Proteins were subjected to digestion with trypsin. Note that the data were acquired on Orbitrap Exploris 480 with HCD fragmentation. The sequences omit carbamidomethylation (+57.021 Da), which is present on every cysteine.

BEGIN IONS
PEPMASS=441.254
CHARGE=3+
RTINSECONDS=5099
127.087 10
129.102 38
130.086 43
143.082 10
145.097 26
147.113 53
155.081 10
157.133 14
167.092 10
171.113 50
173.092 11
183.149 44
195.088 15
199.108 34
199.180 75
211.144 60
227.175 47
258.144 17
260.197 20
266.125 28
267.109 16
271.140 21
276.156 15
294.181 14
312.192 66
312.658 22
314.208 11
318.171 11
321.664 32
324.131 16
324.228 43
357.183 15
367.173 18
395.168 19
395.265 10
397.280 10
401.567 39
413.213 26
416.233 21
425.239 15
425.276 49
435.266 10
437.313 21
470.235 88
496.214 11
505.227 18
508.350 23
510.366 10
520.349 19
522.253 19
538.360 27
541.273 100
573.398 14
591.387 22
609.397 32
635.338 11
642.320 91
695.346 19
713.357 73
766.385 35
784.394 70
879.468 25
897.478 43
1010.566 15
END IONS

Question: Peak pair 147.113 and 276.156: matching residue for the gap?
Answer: The gap is 129.043, which matches glutamate (E), residue mass 129.043.

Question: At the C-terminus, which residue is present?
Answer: Lysine, written K.

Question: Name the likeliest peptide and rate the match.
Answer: TPLILAATAGHEK (99%)

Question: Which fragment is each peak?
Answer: y1-H2O 129.102, y1-NH3 130.086, int. AA 143.082, int. AT-CO 145.097, y1 147.113, int. AT-H2O 155.081, int. GH-CO 167.092, a2 171.113, int. AT 173.092, int. PL-CO 183.149, int. GH 195.088, b2 199.108, int. LI-CO 199.180, int. PL 211.144, int. LI 227.175, y2-H2O 258.144, int. AGH 266.125, int. HE 267.109, y5²⁺ 271.140, y2 276.156, b3-H2O 294.181, b3 312.192, y6-H2O²⁺ 312.658, y6²⁺ 321.664, int. GHE 324.131, int. PLI 324.228, y7²⁺ 357.183, int. TAGH 367.173, int. AGHE 395.168, a4 397.280, y3 413.213, b4 425.276, int. PLIL 437.313, y4 470.235, int. PLILA 508.350, a5 510.366, b5-H2O 520.349, b5 538.360, y5 541.273, b6-H2O 591.387, b6 609.397, y6 642.320, y7-H2O 695.346, y7 713.357, y8-H2O 766.385, y8 784.394, y9-H2O 879.468, y9 897.478, y10 1010.566

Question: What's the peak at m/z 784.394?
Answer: m/z 784.394 represents y8, namely the last 8 residues (AATAGHEK), charge 1+.

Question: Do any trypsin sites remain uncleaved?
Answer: No.

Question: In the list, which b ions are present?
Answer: b2, b3, b4, b5 and b6.

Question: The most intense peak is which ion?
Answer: mz=541.273; ion=y5; description=the last 5 residues (AGHEK), charge 1+